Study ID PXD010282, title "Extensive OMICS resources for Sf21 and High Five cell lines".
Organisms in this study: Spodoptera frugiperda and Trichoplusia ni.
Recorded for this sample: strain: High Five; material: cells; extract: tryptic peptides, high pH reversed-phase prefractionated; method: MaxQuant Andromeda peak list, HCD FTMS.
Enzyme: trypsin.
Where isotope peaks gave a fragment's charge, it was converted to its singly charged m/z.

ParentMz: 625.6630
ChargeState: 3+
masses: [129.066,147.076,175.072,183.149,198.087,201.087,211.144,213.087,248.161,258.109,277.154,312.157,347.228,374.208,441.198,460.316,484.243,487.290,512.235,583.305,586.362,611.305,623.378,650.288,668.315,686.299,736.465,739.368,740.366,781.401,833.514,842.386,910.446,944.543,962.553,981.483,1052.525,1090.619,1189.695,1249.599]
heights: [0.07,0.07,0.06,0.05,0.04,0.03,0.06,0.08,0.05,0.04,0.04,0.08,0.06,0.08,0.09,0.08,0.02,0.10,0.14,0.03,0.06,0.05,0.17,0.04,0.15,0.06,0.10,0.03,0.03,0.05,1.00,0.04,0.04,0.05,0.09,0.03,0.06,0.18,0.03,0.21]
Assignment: SSPDVEAVGAEPLYLVTK
Probability: 0.99
Next best: none
Mods: none; Precursor mass error: -0.1 ppm; Matched intensity: 80%; Cleavages seen: 11 of 17; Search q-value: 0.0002; Order taken from the database: P3-A7, T17-K18
Ions assigned:
m/z 129.066: internal GA
m/z 147.076: a2
m/z 175.072: b2
m/z 183.149: internal PL-CO
m/z 201.087: internal EA
m/z 211.144: internal PL
m/z 213.087: internal PD
m/z 248.161: y2
m/z 258.109: internal GAE
m/z 277.154: internal LY
m/z 312.157: internal PDV
m/z 347.228: y3
m/z 374.208: internal PLY
m/z 441.198: internal PDVE
m/z 460.316: y4
m/z 487.290: internal PLYL
m/z 512.235: internal PDVEA
m/z 586.362: internal PLYLV
m/z 611.305: internal PDVEAV
m/z 623.378: y5
m/z 686.299: b7
m/z 736.465: y6
m/z 833.514: y7
m/z 842.386: b9
m/z 944.543: y8-H2O
m/z 962.553: y8
m/z 1090.619: y10
m/z 1189.695: y11